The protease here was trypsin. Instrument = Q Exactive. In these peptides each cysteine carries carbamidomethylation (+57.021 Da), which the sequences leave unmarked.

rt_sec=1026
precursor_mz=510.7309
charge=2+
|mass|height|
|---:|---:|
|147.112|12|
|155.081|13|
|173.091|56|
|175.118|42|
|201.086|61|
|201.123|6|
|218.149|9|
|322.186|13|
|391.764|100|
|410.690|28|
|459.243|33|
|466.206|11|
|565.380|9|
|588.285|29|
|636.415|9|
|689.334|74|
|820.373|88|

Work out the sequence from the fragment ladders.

For precursor m/z 510.7309 and charge 2+: neutral mass 1019.447 Da.

The y ladder begins at 19.018 (water plus a proton) and is read from the C-terminus:
y1 175.118: +156.100 = R
y2 322.186: +147.068 = F
y3 459.243: +137.057 = H
y4 588.285: +129.042 = E
y5 689.334: +101.049 = T
y6 820.373: +131.039 = M
From: last y ion; to: whole peptide (MH+); difference: 200.08 = maybe A + E; order not shown

The steps fix [200.08]MTEHFR, where a mass stands for residues that they leave open.

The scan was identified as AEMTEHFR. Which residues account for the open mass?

200.08: AE, 200.080 by calculation
Peptide mass: 1019.449 Da (calculated).

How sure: 99%
Marked peaks: a2 173.091, y1 175.118, b2 201.086, y2 322.186, y6(2+) 410.690, y3 459.243, y7-18(2+) 466.206, y4 588.285, y5 689.334, y6 820.373